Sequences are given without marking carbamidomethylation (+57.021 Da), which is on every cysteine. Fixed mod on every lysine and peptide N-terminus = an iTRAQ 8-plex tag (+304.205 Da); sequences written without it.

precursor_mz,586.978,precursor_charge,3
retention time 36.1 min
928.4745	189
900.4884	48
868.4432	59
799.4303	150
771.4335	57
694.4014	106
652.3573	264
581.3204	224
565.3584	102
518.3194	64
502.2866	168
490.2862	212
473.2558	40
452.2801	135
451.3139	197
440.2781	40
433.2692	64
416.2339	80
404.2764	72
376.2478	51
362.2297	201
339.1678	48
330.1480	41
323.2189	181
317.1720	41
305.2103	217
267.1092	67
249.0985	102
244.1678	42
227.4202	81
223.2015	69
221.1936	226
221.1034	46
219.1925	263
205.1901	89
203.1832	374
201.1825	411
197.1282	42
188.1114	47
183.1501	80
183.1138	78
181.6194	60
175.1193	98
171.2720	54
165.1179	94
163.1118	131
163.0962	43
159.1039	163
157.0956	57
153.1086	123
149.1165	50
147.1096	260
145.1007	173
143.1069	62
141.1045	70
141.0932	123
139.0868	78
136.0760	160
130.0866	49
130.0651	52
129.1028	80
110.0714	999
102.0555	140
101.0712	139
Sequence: FEAFEHENK (almost certain)
Chemical formula: C66[13C]14H119N19[15N]2O23; Share of listed intensity explained: 34%; Bond coverage: 8 of 8; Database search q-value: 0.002; Measured neutral mass: 1757.912 Da
Peak identities: [(451.31, "y1"), (565.36, "y2"), (694.40, "y3"), (416.23, "y4^2+"), (452.28, "b1"), (581.32, "b2"), (652.36, "b3"), (799.43, "b4"), (928.47, "b5"), (771.43, "a4"), (102.06, "E immonium"), (110.07, "H immonium"), (305.21, "whole tag")]

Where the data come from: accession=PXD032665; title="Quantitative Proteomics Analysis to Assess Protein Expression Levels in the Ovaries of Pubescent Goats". The sample was taken from Capra hircus. The sample: strain: Anhui white goat; material: ovary; itraq mix: prepubertal and pubertal ovaries. Proteolysis: trypsin. The instrument in this experiment was Q Exactive HF.